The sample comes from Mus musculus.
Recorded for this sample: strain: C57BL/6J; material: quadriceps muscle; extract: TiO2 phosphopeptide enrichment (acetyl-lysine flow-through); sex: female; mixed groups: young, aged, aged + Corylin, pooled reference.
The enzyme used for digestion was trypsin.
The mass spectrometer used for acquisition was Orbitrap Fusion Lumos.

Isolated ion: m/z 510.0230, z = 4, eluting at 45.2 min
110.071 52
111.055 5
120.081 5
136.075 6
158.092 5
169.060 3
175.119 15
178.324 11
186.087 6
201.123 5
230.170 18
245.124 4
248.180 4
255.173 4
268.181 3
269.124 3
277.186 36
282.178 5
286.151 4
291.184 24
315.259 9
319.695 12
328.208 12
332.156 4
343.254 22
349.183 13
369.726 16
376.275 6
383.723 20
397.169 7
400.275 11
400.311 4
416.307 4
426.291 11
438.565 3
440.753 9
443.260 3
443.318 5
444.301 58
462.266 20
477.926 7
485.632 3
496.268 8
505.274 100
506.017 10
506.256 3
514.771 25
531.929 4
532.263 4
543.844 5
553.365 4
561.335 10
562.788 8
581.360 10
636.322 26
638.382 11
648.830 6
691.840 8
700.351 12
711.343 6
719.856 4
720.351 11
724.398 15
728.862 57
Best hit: [+229.1629]-ITHGQFDERYVLSSR
Conf.: 99%
Elemental formula: C87[13C]4H142N25[15N]O27
Calculated mass: 2036.0642 Da
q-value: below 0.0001
Neutral mass: 2036.063 Da
Order taken from the database: none
Peak assignments:
ion	m/z
y1	175.119
y3	349.183
y4	462.266
y5	561.335
y6	724.398
y7^2	440.753
y8^2	505.274
y9^2	562.788
y10^2	636.322
y11^2	700.351
y12^2	728.862
y13^3	531.929
b1	343.254
b2	444.301
b3	581.360
b3^2	291.184
b4	638.382
b4^2	319.695
b5^2	383.723
b7^2	514.771
b9^3	438.565
y1-17	158.092
y2-17	245.124
y3-17	332.156
y8-18^2	496.268
y11-17^2	691.840
y12-18^2	719.856
y12-17^2	720.351
b2-18	426.291
b3-18^2	282.178
b7-17^2	506.256
b9-17^2	648.830
a1	315.259
a2	416.307
a3	553.365
internal-GQ	186.087
internal-LS	201.123
internal-ER	286.151
imm H	110.071
imm F	120.081
imm Y	136.075
intact tag	230.170
y13^3 isotope	532.263